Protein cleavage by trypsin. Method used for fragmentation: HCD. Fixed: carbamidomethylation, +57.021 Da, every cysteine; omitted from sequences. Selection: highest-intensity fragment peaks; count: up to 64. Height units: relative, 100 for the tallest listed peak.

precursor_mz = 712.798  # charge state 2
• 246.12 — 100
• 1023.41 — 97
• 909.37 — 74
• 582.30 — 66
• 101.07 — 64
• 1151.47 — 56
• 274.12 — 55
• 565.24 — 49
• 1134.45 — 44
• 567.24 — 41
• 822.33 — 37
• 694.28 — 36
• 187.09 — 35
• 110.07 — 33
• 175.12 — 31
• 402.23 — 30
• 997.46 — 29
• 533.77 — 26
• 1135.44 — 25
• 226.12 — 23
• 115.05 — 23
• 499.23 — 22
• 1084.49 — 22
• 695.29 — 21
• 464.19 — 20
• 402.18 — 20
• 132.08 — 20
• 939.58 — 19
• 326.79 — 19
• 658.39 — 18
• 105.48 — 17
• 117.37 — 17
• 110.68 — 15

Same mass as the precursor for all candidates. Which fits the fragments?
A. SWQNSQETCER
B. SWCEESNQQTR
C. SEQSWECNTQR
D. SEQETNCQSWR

A
Counting the matched b and y ions gives 10 for A, 3 for B, 1 for C and 1 for D.

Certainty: high
Identified fragments: 101.07 -> Q immonium, 175.12 -> y(1), 246.12 -> a(2), 274.12 -> b(2), 402.18 -> b(3), 464.19 -> y(3), 565.24 -> y(4), 567.24 -> y(9)-H2O 2+, 694.28 -> y(5), 822.33 -> y(6), 909.37 -> y(7), 1023.41 -> y(8), 1134.45 -> y(9)-NH3, 1151.47 -> y(9)